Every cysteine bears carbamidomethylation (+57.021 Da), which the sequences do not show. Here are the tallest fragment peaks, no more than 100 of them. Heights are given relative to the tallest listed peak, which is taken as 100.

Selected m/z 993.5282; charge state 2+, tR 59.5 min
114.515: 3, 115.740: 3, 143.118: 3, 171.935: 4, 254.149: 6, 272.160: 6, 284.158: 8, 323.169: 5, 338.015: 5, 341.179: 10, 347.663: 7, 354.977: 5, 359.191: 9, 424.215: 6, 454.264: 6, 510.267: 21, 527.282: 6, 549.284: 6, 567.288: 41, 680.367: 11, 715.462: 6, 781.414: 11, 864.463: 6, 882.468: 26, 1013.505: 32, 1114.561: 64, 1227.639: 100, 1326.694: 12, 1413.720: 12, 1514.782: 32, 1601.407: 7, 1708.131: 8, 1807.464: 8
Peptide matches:
1. TSLGITSVLTMTTLGTFSR (confidence 99%)
Modifications: none; Elemental formula: C86H148N22O29S; Explained intensity: 85%; Bonds covered: 12 of 18; Protein match: Gamma-aminobutyric acid receptor subunit epsilon (GABRE, P78334); Precursor neutral mass: 1985.042 Da; Stretches of unproven order: T1-G4, T16-R19
Annotation:
1227.639: y11
1114.561: y10
567.288: y5
1013.505: y9
1514.782: y14
882.468: y8
510.267: y4
1413.720: y13
1326.694: y12
680.367: y6
781.414: y7
341.179: b4-18
359.191: b4
284.158: b3-18
454.264: b5-18
272.160: internal GIT
864.463: y8-18
254.149: internal GIT-18
549.284: y5-18

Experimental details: This sample is of Homo sapiens origin. Proteolysis was carried out with trypsin. The data were collected using HCD fragmentation.